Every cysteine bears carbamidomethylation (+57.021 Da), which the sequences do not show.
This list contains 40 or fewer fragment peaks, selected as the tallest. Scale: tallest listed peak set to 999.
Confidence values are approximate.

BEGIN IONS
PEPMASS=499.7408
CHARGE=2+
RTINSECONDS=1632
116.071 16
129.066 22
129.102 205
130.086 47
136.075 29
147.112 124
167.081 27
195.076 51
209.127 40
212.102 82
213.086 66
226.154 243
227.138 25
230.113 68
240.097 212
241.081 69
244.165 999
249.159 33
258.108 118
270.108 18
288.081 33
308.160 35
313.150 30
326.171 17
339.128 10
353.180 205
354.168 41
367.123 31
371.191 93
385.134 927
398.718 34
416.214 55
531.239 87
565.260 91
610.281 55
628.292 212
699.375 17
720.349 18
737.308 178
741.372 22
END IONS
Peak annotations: 147.112 = y1, 244.165 = y2, 416.214 = y4, 531.239 = y5, 628.292 = y6, 741.372 = y7, 258.108 = b2, 371.191 = b3, 129.102 = y1-H2O, 130.086 = y1-NH3, 226.154 = y2-H2O, 227.138 = y2-NH3, 610.281 = y6-H2O, 240.097 = b2-H2O, 241.081 = b2-NH3, 353.180 = b3-H2O, 354.168 = b3-NH3, 565.260 = b5-H2O, 737.308 = b7-H2O, 230.113 = a2, 213.086 = internal PN(+0.98), 270.108 = internal PN(+0.98)G, 288.081 = internal N(+0.98)GD, 326.171 = internal LPN(+0.98), 385.134 = internal PN(+0.98)GD
Top candidate: QELPN(+0.98)GDPK - firm, 99%
PTMs: deamidation on N5 | Elemental formula: C42H67N11O17 | Monoisotopic mass: 997.4716 Da | Precursor error: -4.6 ppm | Matched intensity: 90% | Backbone bonds with an ion: 6 of 8 | From protein: Protein naked cuticle homolog 2 (NKD2, Q969F2) | Location: 47-55 | Species: Homo sapiens | Residues the ladder does not order: Q1-E2, G6-D7

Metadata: The analysed material came from Homo sapiens. enzyme=trypsin. Frag. method: HCD.